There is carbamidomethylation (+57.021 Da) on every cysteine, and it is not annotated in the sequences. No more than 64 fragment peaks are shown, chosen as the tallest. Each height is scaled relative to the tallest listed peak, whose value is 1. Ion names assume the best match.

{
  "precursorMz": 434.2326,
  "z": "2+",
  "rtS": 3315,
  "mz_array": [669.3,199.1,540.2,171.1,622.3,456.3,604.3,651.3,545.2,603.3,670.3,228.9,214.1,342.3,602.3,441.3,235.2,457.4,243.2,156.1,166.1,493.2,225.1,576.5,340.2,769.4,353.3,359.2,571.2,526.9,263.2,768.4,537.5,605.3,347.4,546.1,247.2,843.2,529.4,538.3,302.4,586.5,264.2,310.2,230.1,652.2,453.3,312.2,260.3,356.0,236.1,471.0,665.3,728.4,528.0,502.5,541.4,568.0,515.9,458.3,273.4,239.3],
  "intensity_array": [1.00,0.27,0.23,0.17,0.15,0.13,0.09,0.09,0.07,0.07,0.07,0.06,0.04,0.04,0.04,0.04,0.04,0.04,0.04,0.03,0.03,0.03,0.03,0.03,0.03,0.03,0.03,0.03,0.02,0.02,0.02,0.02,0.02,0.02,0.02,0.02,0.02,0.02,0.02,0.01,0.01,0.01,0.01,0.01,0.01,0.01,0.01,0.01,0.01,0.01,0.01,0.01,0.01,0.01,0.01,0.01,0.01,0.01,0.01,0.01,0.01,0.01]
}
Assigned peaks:
mz,ion
156.1,y1
171.1,a2
199.1,b2
214.1,y4++
225.1,y2-H2O
243.2,y2
441.3,b4
540.2,y5
541.4,y5 isotope
651.3,y6-H2O
652.2,y6-H2O isotope
669.3,y6
670.3,y6 isotope
768.4,y7
Suggested sequence: VVELPSSH
P(correct): 99%
Also possible: none
Mods: none
Formula: C38H62N10O13
Calculated mass: 866.4498 Da
Precursor mass error: +1.0 ppm
Share of listed intensity explained: 60%
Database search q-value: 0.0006
Protein match: Glutamine--tRNA ligase (glnS, Q6MN89)
Organism: Bdellovibrio bacteriovorus
Precursor neutral mass: 866.451 Da
Residues the ladder does not order: P5-S6

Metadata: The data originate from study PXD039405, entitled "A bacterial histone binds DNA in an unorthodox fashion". The sample was digested using trypsin. MS2 fragmentation method: CID. Fragment tolerance: 0.5 m/z.